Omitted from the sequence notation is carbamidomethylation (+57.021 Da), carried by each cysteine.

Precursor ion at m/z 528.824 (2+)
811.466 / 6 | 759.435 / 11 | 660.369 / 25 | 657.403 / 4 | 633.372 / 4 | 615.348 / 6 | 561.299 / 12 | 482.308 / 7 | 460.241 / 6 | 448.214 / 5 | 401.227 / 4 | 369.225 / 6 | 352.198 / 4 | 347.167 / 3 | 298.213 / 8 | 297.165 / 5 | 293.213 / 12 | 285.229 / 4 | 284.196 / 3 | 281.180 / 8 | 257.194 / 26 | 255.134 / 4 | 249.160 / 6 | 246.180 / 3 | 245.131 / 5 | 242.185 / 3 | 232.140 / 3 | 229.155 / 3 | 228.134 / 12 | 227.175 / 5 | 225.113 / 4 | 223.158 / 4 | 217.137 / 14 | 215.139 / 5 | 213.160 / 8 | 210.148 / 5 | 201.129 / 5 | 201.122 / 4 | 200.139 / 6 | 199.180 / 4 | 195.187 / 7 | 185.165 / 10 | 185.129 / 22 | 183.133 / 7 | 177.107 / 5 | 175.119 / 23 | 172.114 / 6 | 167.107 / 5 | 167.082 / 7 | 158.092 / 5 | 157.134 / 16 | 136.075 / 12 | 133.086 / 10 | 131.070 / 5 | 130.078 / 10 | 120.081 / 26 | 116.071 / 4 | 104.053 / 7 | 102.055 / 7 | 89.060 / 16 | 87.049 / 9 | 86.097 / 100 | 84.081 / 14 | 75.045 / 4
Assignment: IALVVITGDR (70%) or IAIVVITGDR (30%)
Assigned peaks (best match):
175.119	y1
347.167	y3
448.214	y4
561.299	y5
660.369	y6
759.435	y7
185.129	b2
298.213	b3
158.092	y1-NH3
157.134	a2
284.196	internal ALV
86.097	immonium L/I

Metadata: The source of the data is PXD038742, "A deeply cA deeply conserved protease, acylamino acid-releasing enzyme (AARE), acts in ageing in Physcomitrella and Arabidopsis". The study examines the role of acylamino acid-releasing enzymes (AARE), proteases acting on oxidized proteins, in plant ageing in the moss Physcomitrella and in Arabidopsis. Proteomics here covers immunoprecipitations of Citrine-tagged PpAARE isoforms from Physcomitrella protonema to identify the tagged protein and its interaction partners, including other AARE isoforms. The sample: organism: Physcomitrella patens. Cleavage enzyme: trypsin. Data were collected on Q Exactive.